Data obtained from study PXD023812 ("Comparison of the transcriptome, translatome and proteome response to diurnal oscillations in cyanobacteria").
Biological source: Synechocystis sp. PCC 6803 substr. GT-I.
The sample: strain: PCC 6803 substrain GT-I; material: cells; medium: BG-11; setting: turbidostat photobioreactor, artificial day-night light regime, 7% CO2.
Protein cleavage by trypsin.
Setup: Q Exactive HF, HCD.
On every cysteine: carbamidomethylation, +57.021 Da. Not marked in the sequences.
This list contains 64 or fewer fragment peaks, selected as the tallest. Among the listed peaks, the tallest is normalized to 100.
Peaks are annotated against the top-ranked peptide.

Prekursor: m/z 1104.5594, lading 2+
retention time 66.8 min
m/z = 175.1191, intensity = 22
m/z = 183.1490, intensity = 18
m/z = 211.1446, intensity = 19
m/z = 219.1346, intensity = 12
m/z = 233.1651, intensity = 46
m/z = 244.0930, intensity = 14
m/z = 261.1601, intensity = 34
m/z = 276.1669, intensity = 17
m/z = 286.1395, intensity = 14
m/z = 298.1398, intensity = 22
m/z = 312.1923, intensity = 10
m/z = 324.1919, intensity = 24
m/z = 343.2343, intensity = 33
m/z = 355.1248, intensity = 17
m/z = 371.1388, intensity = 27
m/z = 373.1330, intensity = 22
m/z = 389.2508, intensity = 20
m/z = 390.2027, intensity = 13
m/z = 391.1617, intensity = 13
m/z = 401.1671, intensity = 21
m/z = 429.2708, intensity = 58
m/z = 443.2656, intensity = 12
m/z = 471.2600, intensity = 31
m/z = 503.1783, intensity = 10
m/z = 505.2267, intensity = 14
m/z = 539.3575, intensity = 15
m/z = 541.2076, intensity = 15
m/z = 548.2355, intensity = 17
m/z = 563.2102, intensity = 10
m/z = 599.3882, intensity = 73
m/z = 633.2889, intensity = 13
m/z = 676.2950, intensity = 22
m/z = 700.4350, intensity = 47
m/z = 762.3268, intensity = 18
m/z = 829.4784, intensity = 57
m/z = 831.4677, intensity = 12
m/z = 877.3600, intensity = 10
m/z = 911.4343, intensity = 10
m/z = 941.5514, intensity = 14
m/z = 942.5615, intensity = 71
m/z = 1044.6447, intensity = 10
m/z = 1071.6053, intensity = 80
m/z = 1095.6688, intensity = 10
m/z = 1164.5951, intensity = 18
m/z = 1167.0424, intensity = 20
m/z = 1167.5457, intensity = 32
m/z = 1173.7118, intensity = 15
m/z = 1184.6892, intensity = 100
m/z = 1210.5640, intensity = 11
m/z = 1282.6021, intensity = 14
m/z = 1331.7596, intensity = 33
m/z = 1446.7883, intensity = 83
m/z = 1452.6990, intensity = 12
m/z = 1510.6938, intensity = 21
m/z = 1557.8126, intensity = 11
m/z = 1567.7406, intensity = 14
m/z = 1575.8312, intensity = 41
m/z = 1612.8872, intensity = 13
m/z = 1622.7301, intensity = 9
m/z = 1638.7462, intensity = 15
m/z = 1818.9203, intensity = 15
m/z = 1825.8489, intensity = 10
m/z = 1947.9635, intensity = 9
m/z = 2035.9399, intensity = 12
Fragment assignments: 175.12 -> y1 | 276.17 -> y2 | 389.25 -> y3 | 599.39 -> y5 | 700.44 -> y6 | 829.48 -> y7 | 942.56 -> y8 | 1071.61 -> y9 | 1184.69 -> y10 | 1331.76 -> y11 | 1446.79 -> y12 | 1575.83 -> y13 | 1818.92 -> y15 | 1947.96 -> y16 | 261.16 -> b2 | 390.20 -> b3 | 505.23 -> b4 | 633.29 -> b5 | 762.33 -> b6 | 877.36 -> b7 | 1557.81 -> y13-H2O | 233.17 -> a2 | 183.15 -> PI-CO internal | 211.14 -> PI internal | 244.09 -> DQ internal | 312.19 -> TPI internal | 355.12 -> EDQ-H2O internal | 373.13 -> EDQ internal
ID: FLEDQEN(deam)FLEIETPILTR
Est. probability: 99%
Could also be: none close
Chemical formula: C100H154N22O34; Theoretical neutral mass: 2207.0998 Da; Mass error: +2.0 ppm; Matched intensity: 60%; Backbone bonds with an ion: 15 of 17; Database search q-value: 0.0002; Protein match: Aspartate--tRNA(Asp/Asn) ligase (aspS, P73851); Location: 157-174; Protein's organism: Synechocystis sp.; Observed mass: 2207.104 Da; Order not fixed by the main ion series: F1-L2, P14-I15